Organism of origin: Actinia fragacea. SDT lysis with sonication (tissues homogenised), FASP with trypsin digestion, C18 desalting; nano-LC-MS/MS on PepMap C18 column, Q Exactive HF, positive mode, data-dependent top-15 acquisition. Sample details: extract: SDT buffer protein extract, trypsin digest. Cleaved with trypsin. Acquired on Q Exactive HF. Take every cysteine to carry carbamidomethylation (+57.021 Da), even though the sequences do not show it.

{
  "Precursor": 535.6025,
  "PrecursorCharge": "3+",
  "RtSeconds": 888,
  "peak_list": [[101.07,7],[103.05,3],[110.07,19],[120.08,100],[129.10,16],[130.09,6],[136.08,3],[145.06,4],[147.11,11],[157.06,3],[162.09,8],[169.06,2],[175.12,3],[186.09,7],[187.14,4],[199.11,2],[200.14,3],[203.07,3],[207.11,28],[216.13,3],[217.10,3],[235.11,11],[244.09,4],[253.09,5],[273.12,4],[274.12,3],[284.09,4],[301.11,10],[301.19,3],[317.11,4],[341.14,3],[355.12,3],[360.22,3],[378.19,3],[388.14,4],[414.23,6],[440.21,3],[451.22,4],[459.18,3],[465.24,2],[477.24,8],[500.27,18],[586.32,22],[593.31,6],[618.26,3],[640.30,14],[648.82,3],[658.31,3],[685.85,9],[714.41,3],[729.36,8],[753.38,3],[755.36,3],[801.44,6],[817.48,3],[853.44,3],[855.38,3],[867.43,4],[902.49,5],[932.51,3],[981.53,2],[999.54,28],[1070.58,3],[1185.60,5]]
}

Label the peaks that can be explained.
101.07 = imm. Q; 120.08 = imm. F; 129.10 = y1-H2O; 130.09 = y1-NH3; 145.06 = int SG; 147.11 = y1; 186.09 = int GQ; 199.11 = int PT; 207.11 = a2; 216.13 = int SK; 217.10 = b2-H2O; 235.11 = b2; 244.09 = int QD; 273.12 = int SGQ; 274.12 = b3-H2O; 301.11 = int GQD; 341.14 = int PEN; 360.22 = y3; 388.14 = int SGQD; 414.23 = int PTSK; 440.21 = int PENV; 500.27 = y9++; 586.32 = y5; 593.31 = y11++; 648.82 = y12-NH3++; 685.85 = y13++; 714.41 = y6; 729.36 = y14++; 801.44 = y7; 902.49 = y8; 981.53 = y9-H2O; 999.54 = y9; 1070.58 = y10; 1185.60 = y11

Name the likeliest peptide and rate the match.
FSGQDAPTSKPENVK
Estimated probability: 99%

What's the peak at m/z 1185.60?
The annotation at m/z 1185.60 is y11, which stands for the last 11 residues (DAPTSKPENVK), charge 1+.

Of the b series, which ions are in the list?
b2.

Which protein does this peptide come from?
Fibronectin type III domain-containing protein-like (LOC116286544, A0A6P8GZP3, Actinia tenebrosa), residues 830 to 844; number of other genes with the same peptide: 1.